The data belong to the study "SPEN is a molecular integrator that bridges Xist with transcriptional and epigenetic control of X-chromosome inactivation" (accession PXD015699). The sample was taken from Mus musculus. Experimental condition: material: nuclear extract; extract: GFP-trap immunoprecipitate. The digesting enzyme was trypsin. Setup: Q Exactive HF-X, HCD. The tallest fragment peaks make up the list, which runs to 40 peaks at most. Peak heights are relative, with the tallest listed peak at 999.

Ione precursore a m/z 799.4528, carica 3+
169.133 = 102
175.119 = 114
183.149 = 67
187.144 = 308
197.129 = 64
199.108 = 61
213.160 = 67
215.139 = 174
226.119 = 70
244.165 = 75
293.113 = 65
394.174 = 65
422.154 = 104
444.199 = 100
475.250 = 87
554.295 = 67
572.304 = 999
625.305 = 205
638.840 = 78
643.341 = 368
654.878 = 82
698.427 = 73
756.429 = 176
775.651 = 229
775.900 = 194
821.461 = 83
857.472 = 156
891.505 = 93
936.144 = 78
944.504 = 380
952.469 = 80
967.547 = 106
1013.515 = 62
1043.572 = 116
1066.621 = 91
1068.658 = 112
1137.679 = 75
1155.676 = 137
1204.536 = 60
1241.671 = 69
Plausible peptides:
#1 TLLDRVKLESPTVSTLAPPSSGK (near certain)
Formula: C105H182N28O35 | Matched intensity: 56% | Cleavages seen: 9 of 22 | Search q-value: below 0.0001 | Protein's organism: Mus musculus | Observed mass: 2395.337 Da
Peak assignments:
572.304  y6
944.504  y10
643.341  y7
187.144  a2
756.429  y8
215.139  b2
857.472  y9
1155.676  b10
1043.572  y11
475.250  y5
1241.671  y13
554.295  y6-H2O
197.129  b2-H2O
199.108  internal PT